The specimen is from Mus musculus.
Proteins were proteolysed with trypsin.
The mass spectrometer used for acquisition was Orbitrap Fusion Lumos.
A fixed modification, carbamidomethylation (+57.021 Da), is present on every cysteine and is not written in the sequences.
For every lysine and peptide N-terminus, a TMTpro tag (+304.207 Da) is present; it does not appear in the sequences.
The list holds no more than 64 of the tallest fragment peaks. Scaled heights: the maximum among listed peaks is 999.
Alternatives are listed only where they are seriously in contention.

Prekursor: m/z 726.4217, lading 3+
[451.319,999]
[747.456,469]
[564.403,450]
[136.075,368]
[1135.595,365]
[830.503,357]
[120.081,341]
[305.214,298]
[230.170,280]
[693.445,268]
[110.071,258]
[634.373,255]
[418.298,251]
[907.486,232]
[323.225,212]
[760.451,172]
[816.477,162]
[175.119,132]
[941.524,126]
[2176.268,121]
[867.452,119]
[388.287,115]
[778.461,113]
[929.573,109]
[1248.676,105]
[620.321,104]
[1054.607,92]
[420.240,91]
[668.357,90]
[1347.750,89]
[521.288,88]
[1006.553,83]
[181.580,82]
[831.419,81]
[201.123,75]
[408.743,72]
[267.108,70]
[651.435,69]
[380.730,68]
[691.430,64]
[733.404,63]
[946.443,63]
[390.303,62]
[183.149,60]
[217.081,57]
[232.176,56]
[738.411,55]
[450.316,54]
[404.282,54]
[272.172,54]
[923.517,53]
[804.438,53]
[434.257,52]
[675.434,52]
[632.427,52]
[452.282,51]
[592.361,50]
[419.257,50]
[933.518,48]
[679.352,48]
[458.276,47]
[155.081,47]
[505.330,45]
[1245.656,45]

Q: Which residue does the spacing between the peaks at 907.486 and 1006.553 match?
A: Gap 99.067: valine (V), residue mass 99.068.

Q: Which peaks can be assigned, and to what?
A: Imm-H 110.071 | int HE 267.108 | cleaved tag 305.214 | b(1) 420.240 | y(1) 451.319 | b(2) 521.288 | y(2) 564.403 | b(3) 634.373 | y(3)-H2O 675.434 | y(3) 693.445 | b(4) 747.456 | y(4) 830.503 | b(5) 907.486 | y(5) 929.573 | b(6) 1006.553 | b(7) 1135.595 | b(8) 1248.676 | b(9) 1347.750

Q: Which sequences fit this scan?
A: DTLLCVEIVHELK
Certainty: 99%
Runners-up: nothing close